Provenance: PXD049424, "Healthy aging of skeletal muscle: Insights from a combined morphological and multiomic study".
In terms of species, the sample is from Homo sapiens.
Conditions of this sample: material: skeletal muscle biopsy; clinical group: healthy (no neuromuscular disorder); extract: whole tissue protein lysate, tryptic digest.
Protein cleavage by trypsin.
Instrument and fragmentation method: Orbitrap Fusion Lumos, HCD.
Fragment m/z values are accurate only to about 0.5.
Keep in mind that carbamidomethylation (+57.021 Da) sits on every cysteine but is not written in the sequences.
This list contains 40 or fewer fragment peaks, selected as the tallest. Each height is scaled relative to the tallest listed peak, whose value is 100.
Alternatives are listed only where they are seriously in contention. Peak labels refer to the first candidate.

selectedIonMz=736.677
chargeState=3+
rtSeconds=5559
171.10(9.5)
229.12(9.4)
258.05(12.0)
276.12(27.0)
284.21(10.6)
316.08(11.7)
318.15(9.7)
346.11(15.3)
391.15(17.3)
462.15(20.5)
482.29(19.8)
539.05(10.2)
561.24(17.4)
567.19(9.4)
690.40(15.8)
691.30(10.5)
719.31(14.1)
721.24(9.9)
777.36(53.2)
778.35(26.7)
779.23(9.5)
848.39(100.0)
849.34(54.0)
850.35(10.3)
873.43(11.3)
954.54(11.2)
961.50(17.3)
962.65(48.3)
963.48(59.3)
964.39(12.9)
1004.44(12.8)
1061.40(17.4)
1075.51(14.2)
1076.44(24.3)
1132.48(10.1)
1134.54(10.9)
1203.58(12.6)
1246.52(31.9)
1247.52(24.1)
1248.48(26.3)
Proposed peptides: not identified